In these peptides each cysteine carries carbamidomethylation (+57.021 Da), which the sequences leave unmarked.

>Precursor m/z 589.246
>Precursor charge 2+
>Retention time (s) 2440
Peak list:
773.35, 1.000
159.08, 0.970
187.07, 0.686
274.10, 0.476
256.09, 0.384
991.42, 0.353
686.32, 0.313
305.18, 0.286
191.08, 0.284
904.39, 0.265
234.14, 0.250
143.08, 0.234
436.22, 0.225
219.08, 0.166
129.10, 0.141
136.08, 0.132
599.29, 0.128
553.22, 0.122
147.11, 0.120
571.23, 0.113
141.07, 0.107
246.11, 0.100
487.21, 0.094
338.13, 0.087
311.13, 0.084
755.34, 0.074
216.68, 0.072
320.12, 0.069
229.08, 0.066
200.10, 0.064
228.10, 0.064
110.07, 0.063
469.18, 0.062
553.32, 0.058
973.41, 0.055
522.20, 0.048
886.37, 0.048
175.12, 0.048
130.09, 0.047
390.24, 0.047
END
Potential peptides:
  DASMSSYMASK, 99%
Modified residues: none | Elemental formula: C47H76N12O19S2 | Theoretical neutral mass: 1176.4791 Da | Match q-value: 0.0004 | Source protein: Heat shock protein 90 (A0A0F7SUB3) | Residues: 567-577 | Neutral mass: 1176.477 Da
Assigned peaks: y1-H2O at 129.10, y1-NH3 at 130.09, immonium Y at 136.08, y1 at 147.11, a2 at 159.08, b2 at 187.07, int. SM-CO at 191.08, int. SM at 219.08, y2 at 234.14, a3 at 246.11, b3-H2O at 256.09, b3 at 274.10, y3 at 305.18, int. SSY-H2O at 320.12, int. SSY at 338.13, y4 at 436.22, int. MSSY at 469.18, y9-H2O 2+ at 487.21, y5 at 599.29, y6 at 686.32, y7-H2O at 755.34, y7 at 773.35, y8-H2O at 886.37, y8 at 904.39, y9-H2O at 973.41, y9 at 991.42

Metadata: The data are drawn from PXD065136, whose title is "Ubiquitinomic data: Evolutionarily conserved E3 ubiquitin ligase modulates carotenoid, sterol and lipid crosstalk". Sample from Phaffia rhodozyma. The sample: strain: CBS 6938; material: cells; time: 12 h culture; extract: K-ε-GG ubiquitin remnant peptide enrichment. Cleaved with trypsin. MS/MS on Q Exactive HF-X, fragmentation by HCD.